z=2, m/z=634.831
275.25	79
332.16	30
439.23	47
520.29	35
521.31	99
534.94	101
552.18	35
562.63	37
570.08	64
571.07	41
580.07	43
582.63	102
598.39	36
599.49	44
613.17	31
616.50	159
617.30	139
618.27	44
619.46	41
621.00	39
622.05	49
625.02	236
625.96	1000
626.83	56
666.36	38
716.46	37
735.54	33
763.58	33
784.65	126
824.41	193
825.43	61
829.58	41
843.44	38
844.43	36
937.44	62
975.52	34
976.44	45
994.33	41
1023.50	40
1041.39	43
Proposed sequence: EAMLGTYIDKK (0.99)
Modified residues: none
Calculated mass: 1267.6482 Da
Backbone bonds with an ion: 5 of 10
Measured neutral mass: 1267.647 Da
Residues whose order the peaks leave open: E1-A2, G5-T6, Y7-D9
Peak identities: 625.96 precursor-18(2+) | 824.41 y7 | 534.94 y9(2+) | 275.25 y2 | 937.44 y8 | 825.43 y7 M+1 | 976.44 b9-18 | 994.33 b9 | 666.36 y5 | 332.16 b3

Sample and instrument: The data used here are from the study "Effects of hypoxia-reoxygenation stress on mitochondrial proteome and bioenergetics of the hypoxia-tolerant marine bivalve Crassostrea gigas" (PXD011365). This sample is of Magallana gigas origin. Conditions of this sample: material: gill mitochondria; extract: phosphoprotein-enriched mitochondrial proteins. Digestion protease: trypsin. The fragment scans are low resolution (about ±0.5 m/z).